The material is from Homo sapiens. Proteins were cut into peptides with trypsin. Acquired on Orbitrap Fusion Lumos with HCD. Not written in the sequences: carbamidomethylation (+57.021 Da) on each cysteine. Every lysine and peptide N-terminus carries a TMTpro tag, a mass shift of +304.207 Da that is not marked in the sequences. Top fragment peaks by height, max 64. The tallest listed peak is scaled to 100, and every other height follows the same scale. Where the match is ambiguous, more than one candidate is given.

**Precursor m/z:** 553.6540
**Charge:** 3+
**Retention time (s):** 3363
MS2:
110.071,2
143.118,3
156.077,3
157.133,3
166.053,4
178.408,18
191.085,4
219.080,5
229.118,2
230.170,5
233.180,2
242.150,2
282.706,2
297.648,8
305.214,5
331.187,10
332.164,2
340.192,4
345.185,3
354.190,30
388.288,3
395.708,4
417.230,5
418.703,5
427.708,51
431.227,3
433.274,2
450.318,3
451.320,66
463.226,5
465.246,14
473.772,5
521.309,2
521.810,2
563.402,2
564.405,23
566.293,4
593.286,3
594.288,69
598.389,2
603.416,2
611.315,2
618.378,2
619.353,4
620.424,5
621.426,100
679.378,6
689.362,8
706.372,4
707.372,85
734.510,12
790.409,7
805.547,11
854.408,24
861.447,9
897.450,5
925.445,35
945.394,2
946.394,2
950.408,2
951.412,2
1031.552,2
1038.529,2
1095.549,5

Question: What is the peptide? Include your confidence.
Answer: CELM[Oxidation]ALGLK
Probability correct: 99%

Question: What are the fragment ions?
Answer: y1 at 451.320, y2 at 564.405, y2++ at 282.706, y3 at 621.426, y4 at 734.510, y5 at 805.547, b1 at 465.246, b2 at 594.288, b3 at 707.372, b4 at 854.408, b5 at 925.445, b6 at 1038.529, b7 at 1095.549, y3-H2O at 603.416, b3-H2O at 689.362, b4-CH4SO at 790.409, b5-CH4SO at 861.447, b7-CH4SO at 1031.552, a2 at 566.293, a3 at 679.378, a5 at 897.450, int(M[Oxidation]A-CO) at 191.085, int(M[Oxidation]A) at 219.080, int(ALG) at 242.150, int(LM[Oxidation]A) at 332.164, cleaved tag at 305.214

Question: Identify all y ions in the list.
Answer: y1, y2, y3, y4 and y5.

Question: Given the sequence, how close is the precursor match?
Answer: m/z (calc) = 553.6537; error = +0.6 ppm.

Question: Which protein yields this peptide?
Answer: Splicing regulator SDE2 (SDE2, Q6IQ49), residues 406 to 414.